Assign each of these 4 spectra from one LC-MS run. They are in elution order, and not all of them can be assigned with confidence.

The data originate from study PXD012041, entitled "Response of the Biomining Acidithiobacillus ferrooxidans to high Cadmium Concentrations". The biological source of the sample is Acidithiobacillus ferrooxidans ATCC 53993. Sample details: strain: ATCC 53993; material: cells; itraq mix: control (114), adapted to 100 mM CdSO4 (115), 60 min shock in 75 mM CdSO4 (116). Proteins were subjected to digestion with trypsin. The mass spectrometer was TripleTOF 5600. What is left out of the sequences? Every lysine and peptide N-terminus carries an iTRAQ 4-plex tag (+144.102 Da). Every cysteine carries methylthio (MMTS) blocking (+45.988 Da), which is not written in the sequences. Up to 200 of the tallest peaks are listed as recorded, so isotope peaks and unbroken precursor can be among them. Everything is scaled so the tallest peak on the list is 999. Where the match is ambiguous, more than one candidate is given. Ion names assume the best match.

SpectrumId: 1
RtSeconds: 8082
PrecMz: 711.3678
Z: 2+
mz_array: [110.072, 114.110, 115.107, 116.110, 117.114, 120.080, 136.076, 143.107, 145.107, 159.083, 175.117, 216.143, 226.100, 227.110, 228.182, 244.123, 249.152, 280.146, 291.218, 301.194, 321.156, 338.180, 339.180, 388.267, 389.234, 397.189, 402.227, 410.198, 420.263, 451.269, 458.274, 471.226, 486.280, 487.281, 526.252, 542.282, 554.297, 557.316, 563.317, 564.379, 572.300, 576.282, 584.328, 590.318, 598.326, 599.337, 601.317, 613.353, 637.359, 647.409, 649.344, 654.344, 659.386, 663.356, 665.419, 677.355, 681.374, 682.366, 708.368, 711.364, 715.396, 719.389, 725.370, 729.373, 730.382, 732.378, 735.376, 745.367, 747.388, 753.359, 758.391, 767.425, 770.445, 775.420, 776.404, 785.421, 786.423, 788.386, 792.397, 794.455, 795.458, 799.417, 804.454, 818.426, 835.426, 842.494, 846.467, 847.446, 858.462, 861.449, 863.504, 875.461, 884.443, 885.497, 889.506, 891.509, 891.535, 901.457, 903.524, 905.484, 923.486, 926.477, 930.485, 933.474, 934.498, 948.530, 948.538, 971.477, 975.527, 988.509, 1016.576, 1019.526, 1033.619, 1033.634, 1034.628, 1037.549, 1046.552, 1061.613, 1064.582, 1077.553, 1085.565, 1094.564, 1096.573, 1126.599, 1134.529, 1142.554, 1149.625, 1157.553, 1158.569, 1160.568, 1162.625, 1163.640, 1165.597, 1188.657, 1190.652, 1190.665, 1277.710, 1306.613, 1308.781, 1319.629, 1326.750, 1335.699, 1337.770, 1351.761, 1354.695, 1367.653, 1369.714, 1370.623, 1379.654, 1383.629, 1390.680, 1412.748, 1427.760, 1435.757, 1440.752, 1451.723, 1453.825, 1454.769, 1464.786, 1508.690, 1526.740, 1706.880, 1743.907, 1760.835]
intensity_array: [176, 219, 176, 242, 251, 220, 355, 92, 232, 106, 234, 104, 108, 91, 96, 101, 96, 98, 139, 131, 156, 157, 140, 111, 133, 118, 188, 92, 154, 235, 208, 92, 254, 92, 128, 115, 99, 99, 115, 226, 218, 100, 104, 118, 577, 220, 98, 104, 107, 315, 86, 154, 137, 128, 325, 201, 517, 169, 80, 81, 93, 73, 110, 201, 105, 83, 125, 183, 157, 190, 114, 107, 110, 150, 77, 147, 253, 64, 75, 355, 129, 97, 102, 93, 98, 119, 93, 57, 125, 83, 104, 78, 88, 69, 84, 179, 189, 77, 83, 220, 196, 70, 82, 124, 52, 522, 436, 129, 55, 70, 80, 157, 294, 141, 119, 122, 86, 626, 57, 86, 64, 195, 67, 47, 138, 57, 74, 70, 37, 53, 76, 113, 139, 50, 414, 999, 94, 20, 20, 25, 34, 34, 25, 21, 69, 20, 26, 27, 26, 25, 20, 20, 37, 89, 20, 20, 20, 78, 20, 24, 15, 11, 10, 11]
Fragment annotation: no ion series assigned
Top candidate: no confident match
Neutral mass: 1420.721 Da

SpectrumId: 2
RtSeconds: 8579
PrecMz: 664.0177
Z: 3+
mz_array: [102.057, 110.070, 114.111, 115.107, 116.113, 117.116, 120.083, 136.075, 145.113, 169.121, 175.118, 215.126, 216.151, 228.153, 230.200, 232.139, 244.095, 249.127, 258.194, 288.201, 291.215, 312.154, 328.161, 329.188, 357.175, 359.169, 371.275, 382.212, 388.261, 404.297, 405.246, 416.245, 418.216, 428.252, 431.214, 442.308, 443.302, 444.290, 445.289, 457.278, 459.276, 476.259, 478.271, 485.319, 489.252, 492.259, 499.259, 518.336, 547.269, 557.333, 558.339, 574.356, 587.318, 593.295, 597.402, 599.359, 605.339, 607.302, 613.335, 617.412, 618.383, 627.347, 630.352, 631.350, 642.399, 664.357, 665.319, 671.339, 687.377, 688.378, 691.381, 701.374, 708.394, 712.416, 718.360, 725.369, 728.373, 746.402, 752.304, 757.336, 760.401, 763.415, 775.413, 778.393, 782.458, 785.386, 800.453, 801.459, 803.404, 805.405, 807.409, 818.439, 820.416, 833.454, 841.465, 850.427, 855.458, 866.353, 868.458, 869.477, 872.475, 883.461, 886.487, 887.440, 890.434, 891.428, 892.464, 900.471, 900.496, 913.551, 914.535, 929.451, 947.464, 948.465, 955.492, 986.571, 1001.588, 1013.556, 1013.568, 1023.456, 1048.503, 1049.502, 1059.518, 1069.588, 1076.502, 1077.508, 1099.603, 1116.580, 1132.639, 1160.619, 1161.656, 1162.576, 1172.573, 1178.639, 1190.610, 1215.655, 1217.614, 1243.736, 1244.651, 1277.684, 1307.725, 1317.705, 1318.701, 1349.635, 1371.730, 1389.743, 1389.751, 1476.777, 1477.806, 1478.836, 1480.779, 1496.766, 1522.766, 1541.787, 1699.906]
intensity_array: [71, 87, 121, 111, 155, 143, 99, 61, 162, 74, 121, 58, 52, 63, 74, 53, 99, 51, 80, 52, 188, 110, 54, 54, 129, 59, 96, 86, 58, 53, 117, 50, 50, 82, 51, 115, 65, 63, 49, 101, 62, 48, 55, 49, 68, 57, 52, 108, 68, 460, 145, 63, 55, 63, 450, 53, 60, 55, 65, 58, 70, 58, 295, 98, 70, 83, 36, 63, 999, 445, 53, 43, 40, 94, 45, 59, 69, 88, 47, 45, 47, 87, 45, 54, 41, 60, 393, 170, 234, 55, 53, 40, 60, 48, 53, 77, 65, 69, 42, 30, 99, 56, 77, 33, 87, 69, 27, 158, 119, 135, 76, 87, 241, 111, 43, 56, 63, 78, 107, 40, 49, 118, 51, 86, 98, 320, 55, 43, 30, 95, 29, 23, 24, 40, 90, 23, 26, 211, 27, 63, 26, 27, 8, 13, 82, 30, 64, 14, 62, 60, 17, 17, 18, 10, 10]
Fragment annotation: no ion series assigned
Top candidate: no reliable match
Neutral mass: 1989.031 Da

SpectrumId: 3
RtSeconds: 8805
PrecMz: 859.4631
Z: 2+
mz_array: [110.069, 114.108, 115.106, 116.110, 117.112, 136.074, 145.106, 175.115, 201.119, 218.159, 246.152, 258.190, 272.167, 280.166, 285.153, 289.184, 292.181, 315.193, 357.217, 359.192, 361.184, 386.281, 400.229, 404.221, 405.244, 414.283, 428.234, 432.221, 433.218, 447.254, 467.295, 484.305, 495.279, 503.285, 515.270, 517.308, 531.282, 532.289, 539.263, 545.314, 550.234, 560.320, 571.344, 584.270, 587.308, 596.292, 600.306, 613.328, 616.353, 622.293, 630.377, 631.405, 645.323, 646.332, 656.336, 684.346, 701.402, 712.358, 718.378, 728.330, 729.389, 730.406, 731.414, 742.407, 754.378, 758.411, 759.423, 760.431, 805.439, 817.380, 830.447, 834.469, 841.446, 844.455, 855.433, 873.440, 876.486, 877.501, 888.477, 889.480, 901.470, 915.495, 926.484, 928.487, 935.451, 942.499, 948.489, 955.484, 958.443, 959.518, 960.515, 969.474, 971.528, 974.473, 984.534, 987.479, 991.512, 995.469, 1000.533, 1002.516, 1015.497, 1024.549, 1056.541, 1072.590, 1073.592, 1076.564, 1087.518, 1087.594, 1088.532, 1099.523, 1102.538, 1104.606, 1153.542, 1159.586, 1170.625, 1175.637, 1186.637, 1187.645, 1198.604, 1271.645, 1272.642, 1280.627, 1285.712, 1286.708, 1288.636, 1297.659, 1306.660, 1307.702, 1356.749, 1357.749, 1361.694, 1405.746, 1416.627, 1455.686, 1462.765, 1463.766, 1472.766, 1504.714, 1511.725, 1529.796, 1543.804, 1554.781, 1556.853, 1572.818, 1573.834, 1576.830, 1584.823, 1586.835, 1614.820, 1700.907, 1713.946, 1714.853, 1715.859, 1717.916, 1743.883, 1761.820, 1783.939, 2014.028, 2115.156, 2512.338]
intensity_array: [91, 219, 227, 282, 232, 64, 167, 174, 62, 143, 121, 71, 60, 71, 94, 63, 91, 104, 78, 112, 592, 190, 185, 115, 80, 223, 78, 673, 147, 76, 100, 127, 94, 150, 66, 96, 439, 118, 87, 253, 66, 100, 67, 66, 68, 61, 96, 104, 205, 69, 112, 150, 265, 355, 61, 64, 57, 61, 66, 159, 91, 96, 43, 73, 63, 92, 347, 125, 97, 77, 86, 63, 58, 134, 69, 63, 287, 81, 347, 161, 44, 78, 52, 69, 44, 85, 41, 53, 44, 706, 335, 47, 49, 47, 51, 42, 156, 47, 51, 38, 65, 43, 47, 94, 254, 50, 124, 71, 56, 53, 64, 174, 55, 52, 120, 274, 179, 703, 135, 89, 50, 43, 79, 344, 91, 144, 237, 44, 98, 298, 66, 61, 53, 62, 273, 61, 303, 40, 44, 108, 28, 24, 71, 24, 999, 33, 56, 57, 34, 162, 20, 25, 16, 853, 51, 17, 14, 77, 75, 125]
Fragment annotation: no ion series assigned
Top candidate: unassigned
Neutral mass: 1716.912 Da

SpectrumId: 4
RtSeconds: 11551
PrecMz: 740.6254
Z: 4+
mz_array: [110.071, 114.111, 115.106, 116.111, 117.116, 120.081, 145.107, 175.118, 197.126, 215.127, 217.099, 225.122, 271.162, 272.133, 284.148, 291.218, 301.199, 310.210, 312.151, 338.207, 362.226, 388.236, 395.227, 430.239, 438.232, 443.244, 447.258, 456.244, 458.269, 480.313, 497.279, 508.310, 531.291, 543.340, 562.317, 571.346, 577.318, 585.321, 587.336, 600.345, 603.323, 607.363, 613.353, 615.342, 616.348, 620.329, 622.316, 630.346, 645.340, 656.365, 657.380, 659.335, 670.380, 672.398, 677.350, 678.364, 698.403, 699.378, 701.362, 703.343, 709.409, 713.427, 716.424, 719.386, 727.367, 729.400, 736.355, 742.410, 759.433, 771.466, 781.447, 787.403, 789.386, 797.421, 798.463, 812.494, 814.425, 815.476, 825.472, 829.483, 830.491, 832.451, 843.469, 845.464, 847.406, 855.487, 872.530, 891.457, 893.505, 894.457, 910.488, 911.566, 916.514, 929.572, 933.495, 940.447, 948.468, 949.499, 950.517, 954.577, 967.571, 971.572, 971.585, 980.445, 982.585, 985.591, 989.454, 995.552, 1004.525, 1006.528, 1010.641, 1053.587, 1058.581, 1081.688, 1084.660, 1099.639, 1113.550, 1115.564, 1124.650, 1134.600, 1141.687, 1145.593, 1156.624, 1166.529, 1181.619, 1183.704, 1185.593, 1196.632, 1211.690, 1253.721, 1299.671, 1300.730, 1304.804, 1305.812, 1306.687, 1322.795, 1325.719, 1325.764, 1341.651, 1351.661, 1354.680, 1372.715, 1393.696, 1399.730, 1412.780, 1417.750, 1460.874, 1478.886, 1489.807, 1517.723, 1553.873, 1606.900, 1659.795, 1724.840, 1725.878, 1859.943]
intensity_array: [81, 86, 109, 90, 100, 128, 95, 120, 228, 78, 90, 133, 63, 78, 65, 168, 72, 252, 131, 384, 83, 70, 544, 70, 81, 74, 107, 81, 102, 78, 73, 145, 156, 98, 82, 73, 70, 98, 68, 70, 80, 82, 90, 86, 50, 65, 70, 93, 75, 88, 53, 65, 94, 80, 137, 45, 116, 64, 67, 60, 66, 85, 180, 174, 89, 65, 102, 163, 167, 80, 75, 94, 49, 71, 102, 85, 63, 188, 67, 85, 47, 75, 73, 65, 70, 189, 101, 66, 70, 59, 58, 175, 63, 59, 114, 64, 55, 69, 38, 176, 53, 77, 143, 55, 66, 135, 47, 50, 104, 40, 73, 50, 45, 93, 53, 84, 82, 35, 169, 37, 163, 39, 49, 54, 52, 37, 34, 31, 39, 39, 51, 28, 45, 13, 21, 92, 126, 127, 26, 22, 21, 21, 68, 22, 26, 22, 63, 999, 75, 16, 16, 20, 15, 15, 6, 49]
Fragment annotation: no ion series assigned
Top candidate: unidentified
Neutral mass: 2958.472 Da